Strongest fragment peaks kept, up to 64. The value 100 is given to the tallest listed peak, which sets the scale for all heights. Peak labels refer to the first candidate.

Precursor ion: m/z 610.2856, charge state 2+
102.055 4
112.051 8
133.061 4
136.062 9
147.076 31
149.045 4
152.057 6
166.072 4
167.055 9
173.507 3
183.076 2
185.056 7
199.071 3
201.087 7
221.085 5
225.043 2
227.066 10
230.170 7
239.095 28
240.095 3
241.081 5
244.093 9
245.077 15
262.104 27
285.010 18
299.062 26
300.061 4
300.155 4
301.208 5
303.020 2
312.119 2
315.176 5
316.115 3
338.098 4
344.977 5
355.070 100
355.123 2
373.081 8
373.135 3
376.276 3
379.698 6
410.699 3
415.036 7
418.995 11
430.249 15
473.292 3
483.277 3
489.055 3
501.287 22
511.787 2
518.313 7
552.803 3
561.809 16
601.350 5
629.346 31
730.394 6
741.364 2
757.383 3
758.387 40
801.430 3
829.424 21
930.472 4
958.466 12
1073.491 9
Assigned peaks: y1 +Q at 147.08, y2 +D at 262.10, b1 +[TMT6plex]-A at 301.21, b2 +E at 430.25, b3 +A at 501.29, b4 +Q at 629.35, b5 +E at 758.39, b6 +A at 829.42, b7 +E at 958.47, b8 +D at 1073.49, y2-H2O at 244.09, y2-NH3 at 245.08, y3-H2O at 373.14, b3-H2O at 483.28, b5-NH3 at 741.36, a3 at 473.29, a4 at 601.35, a5 at 730.39, a6 at 801.43, a7 at 930.47, AED internal at 316.12, E immonium at 102.06, intact tag at 230.17
What it could be:
1. [TMT6plex]-AEAQEAEDQ: almost certain, 99%
Modified residues: a TMT 6/10/11-plex tag on the N-terminus | Elemental formula: C46[13C]4H79N12[15N]O22 | Theoretical neutral mass: 1218.5567 Da | Intensity explained: 44% | Bond coverage: 8 of 8 | From protein: ProSAAS (PCSK1N, Q9UHG2) | Residues: 93-101 | Measured neutral mass: 1218.557 Da

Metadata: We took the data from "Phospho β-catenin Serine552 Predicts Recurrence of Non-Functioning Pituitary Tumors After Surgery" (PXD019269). The sample comes from Homo sapiens. The sample: material: pituitary tumour tissue; clinical group: non-functioning pituitary tumour; extract: TiO2 phosphopeptide enrichment; tmt channels: non-invasive/non-recurrent (126), invasive (127, 129), recurrent (130); fraction: bRPLC fraction 9. Peptides were generated by digestion with trypsin. How were the spectra acquired? On LTQ Orbitrap, using HCD.